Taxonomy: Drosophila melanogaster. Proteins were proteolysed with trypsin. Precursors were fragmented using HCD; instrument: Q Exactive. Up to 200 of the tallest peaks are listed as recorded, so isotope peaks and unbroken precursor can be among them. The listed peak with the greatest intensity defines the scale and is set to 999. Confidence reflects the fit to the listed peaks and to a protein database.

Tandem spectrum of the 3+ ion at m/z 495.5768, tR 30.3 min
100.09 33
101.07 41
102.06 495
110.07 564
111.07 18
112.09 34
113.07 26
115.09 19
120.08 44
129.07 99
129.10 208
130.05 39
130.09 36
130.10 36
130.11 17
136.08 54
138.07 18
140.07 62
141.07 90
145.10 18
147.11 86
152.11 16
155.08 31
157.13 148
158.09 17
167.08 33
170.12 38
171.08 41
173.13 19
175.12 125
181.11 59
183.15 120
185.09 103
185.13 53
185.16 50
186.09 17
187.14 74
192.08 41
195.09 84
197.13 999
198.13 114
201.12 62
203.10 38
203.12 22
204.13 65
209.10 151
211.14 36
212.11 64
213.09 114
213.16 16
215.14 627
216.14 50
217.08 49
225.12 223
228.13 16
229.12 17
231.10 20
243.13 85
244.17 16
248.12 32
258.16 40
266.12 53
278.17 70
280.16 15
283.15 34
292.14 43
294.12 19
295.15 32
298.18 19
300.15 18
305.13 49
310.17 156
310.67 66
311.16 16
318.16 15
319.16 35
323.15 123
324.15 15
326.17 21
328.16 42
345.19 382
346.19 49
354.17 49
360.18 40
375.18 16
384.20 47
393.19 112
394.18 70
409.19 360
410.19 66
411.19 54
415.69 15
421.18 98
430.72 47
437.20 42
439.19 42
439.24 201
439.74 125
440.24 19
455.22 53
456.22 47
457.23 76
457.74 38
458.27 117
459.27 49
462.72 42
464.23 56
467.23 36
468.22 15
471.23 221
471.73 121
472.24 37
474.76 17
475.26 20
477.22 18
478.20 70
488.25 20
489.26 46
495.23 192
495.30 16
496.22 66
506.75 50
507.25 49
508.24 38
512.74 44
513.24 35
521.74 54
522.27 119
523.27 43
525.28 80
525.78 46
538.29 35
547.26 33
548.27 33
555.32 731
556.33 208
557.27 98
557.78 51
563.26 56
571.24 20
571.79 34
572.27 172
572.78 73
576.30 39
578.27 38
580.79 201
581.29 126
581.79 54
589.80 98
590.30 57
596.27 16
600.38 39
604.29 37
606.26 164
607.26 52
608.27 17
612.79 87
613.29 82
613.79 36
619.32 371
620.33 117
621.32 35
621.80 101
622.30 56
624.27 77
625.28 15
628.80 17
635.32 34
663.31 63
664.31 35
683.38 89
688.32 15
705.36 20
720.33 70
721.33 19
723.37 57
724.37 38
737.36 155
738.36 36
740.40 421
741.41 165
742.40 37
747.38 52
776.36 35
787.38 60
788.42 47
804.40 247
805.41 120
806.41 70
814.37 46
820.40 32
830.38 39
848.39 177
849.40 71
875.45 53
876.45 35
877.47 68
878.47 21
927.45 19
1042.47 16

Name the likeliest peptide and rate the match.
#1 ELETAHGQPLSM[Oxidation]R (0.99)

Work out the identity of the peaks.
| m/z | ion |
|---|---|
| 101.07 | imm(Q) |
| 102.06 | a1 |
| 110.07 | imm(H) |
| 111.07 | imm(H) M+1 |
| 112.09 | imm(R-NH3) |
| 158.09 | y1-NH3 |
| 175.12 | y1 |
| 215.14 | a2 |
| 216.14 | a2 M+1 |
| 225.12 | b2-H2O |
| 243.13 | b2 |
| 258.16 | y2-CH4SO |
| 266.12 | AHG internal |
| 278.17 | y5-CH4SO++ |
| 280.16 | PLS-H2O internal |
| 298.18 | PLS internal |
| 310.17 | y5++ |
| 310.67 | y5++ M+1 |
| 323.15 | HGQ internal |
| 324.15 | HGQ internal M+1 |
| 345.19 | y3-CH4SO |
| 346.19 | y3-CH4SO M+1 |
| 354.17 | b3-H2O |
| 394.18 | AHGQ internal |
| 409.19 | y3 |
| 410.19 | y3 M+1 |
| 439.19 | ETAH internal |
| 455.22 | b4-H2O |
| 458.27 | y4-CH4SO |
| 459.27 | y4-CH4SO M+1 |
| 462.72 | y8-NH3++ |
| 471.23 | y8++ |
| 471.73 | y8++ M+1 |
| 472.24 | y8++ M+2 |
| 474.76 | y9-CH4SO++ |
| 475.26 | y9-CH4SO++ M+1 |
| 506.75 | y9++ |
| 507.25 | y9++ M+1 |
| 522.27 | y4 |
| 523.27 | y4 M+1 |
| 548.27 | y10-H2O++ |
| 555.32 | y5-CH4SO |
| 556.33 | y5-CH4SO M+1 |
| 589.80 | y11-CH4SO++ |
| 590.30 | y11-CH4SO++ M+1 |
| 612.79 | y11-H2O++ |
| 619.32 | y5 |
| 620.33 | y5 M+1 |
| 621.80 | y11++ |
| 622.30 | y11++ M+1 |
| 663.31 | b6-H2O |
| 664.31 | b6-H2O M+1 |
| 683.38 | y6-CH4SO |
| 720.33 | b7-H2O |
| 721.33 | b7-H2O M+1 |
| 740.40 | y7-CH4SO |
| 741.41 | y7-CH4SO M+1 |
| 742.40 | y7-CH4SO M+2 |
| 747.38 | y6 |
| 787.38 | y7-NH3 |
| 804.40 | y7 |
| 805.41 | y7 M+1 |
| 806.41 | y7 M+2 |
| 848.39 | b8-H2O |
| 849.40 | b8-H2O M+1 |
| 877.47 | y8-CH4SO |
| 878.47 | y8-CH4SO M+1 |

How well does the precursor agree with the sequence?
m/z (calc) = 495.5769; error = -0.2 ppm.

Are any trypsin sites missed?
There are none.